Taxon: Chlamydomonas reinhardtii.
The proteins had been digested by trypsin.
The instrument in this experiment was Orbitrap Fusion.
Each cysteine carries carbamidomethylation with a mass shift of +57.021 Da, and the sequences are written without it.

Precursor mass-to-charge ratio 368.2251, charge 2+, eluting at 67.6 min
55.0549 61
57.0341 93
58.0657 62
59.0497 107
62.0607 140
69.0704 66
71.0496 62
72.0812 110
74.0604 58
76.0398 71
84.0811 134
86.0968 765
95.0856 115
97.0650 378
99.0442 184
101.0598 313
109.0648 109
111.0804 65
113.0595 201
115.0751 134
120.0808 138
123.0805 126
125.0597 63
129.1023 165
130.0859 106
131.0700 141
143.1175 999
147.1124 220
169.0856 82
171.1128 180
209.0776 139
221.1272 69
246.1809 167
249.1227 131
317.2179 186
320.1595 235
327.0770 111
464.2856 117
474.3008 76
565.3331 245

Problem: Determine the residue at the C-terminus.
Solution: It is lysine (K).

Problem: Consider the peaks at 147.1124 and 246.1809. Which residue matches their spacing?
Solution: The match is valine (V): gap 99.0685, residue mass 99.0684.

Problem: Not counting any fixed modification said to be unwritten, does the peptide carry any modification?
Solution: No, nothing to report.

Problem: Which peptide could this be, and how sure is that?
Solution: GLTFAVK
Reliability: 98%

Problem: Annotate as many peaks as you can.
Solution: 147.11 y1; 246.18 y2; 317.22 y3; 464.29 y4; 565.33 y5; 171.11 b2; 129.10 y1-H2O; 130.09 y1-NH3; 143.12 a2; 221.13 TF-CO internal; 249.12 TF internal; 320.16 TFA internal; 72.08 imm(V); 74.06 imm(T); 84.08 imm(K-NH3); 86.10 imm(L/I); 120.08 imm(F)

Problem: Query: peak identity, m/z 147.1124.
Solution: mz=147.1124; ion=y1; description=the last residue (K), charge 1+

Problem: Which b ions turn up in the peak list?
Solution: b2.

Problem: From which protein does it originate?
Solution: Amidase domain-containing protein (CHLRE_11g467630v5, A0A2K3D7H8), residues 85 to 91.

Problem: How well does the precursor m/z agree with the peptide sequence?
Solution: Calculated m/z 368.2236 implies an error of +4.0 ppm.